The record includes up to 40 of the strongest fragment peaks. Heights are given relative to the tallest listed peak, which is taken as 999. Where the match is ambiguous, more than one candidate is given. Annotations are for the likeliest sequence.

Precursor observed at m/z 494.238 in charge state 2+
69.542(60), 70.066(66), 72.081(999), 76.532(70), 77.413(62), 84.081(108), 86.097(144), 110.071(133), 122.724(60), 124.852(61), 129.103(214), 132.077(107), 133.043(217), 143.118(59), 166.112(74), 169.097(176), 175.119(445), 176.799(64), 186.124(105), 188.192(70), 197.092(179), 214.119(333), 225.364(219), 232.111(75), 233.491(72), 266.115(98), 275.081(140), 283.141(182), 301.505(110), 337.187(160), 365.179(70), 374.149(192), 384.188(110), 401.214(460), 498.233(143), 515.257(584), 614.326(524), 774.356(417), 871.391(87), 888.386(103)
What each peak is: y1 +R (175.119), y3 +PE (401.214), y4 +N (515.257), y5 +V (614.326), y6 +C[+57.0215] (774.356), b2 +VN (214.119), b3 +C[+57.0215] (374.149), y3-17 (384.188), y4-17 (498.233), b2-17 (197.092), a2 (186.124), internal NC[+57.0215] (275.081), imm(P) (70.066), imm(V) (72.081), imm(C(cam)) (133.043)
First choice: VNC[+57.0215]VNPER [firm, 99%]
Calculated monoisotopic mass: 986.4604 Da
Matched intensity: 65%
Source protein: 2-C-methyl-D-erythritol 4-phosphate cytidylyltransferase (ispD, A0ABY6I547)
Protein positions: 420-427
Order taken from the database: V1-N2, P6-E7

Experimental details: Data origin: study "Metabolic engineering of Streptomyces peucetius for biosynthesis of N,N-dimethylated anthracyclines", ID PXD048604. The sample originates from Streptomyces peucetius subsp. caesius. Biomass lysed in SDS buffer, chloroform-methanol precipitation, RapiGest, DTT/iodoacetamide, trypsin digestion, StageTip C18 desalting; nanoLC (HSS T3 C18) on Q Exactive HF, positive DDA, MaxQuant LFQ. Proteolytic enzyme: trypsin. Precursors were fragmented using HCD; instrument: Q Exactive HF.